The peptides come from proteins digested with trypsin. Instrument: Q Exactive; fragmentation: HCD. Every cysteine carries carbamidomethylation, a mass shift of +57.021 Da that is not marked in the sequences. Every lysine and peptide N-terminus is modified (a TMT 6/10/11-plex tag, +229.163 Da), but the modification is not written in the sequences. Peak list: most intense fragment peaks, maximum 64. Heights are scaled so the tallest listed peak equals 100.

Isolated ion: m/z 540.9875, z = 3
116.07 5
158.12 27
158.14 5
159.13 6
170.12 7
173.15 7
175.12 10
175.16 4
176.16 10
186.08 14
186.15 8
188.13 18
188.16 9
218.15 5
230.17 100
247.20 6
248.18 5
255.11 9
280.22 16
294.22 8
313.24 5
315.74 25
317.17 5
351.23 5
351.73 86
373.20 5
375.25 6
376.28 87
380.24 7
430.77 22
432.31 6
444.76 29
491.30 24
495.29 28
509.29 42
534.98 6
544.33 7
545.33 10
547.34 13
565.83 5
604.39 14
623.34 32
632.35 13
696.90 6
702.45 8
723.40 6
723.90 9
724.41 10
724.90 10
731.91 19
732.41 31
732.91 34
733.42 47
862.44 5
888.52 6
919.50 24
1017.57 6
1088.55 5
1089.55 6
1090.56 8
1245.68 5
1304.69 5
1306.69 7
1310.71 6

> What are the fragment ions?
{"230.17": "whole tag", "294.22": "b1²⁺", "351.73": "b2²⁺", "376.28": "y1", "380.24": "b3²⁺", "444.76": "b4²⁺", "491.30": "y2", "509.29": "b5²⁺", "534.98": "p-H2O³⁺", "565.83": "b6²⁺", "604.39": "y3", "623.34": "b7²⁺", "702.45": "b2", "888.52": "b4", "919.50": "y6", "1017.57": "b5", "1245.68": "b7"}

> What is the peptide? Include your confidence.
- KDGEEIDK [0.99]

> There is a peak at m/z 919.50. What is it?
The signal at m/z 919.50 is annotated y6: the last 6 residues (GEEIDK), charge 1+.

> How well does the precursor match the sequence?
The theoretical value, m/z 540.9852, yields a relative error of +4.2 ppm.

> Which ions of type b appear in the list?
b1, b2, b3, b4, b5, b6 and b7.

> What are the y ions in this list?
y1, y2, y3 and y6.